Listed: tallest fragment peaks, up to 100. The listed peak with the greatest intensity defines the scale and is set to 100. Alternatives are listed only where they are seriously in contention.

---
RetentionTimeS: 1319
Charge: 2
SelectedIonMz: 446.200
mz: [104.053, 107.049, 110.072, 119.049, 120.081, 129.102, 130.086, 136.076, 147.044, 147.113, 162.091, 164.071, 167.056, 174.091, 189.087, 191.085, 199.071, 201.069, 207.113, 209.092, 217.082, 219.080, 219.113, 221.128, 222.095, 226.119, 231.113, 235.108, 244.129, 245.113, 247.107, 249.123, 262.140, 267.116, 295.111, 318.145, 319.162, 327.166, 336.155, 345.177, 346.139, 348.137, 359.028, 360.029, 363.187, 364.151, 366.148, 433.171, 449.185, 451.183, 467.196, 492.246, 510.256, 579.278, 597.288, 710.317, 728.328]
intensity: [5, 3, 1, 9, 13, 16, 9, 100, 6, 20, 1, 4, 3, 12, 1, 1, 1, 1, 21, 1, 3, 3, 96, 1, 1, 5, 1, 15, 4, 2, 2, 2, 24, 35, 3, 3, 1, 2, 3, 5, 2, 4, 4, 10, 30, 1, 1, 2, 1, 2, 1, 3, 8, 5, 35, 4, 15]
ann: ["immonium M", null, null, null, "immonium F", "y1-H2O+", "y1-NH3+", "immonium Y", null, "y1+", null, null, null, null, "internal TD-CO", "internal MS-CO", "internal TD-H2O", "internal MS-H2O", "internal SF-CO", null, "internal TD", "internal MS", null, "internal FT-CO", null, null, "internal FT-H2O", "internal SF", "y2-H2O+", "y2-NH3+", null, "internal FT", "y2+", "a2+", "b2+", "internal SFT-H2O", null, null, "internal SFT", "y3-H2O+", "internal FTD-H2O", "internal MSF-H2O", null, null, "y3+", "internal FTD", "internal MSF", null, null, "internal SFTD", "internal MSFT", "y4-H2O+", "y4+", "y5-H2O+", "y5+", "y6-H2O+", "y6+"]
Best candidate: YMSFTDK
Reliability: high, 99%
Modifications: none; Cleavages seen: 6 of 6; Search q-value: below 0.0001; Source protein: Serine/threonine-protein kinase PAK 1 (Pak1, O88643); Species: Mus musculus

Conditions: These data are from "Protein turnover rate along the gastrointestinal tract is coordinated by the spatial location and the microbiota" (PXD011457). Sample origin: Mus musculus. Enzymatic digestion was performed using trypsin. Acquired with HCD fragmentation.